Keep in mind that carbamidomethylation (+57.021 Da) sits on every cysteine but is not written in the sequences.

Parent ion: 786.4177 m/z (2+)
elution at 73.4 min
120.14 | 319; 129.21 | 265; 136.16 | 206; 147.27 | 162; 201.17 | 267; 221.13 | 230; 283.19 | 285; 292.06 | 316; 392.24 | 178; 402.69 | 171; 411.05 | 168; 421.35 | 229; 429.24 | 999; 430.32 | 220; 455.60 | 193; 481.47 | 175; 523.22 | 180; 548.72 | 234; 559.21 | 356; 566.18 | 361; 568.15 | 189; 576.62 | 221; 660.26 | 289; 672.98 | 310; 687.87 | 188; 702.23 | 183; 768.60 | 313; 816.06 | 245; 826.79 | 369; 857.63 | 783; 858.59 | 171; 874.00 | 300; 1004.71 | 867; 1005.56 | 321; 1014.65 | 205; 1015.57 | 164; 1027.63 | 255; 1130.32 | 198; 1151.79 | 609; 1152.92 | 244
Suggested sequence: YGAEFFAPLFPGKK (firm, 99%)
Chemical formula: C79H110N16O18; Calculated mass: 1570.8184 Da; Precursor error: +1.6 ppm; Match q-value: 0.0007; Neutral mass: 1570.821 Da; Residues the ladder does not order: Y1-G2, A7-F10, P11-K13
Assignments: y1 (147.27), y4 (429.24), y8 (857.63), y9 (1004.71), y10 (1151.79), b2 (221.13), b3 (292.06), b4 (421.35), b5 (568.15), y1-H2O (129.21), y5 or y10²⁺ (576.62), imm. F (120.14), y4 iso1 (430.32), y8 iso1 (858.59), y9 iso1 (1005.56), y10 iso1 (1152.92)

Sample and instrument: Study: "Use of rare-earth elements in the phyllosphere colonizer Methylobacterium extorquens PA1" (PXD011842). The biological material was derived from Methylorubrum extorquens PA1. Recorded for this sample: strain: PA1; material: bacterial cells. Enzyme used for proteolysis: trypsin. MS/MS on Orbitrap Fusion, fragmentation by HCD. Fragment masses are of low resolution, good to about 0.5 m/z.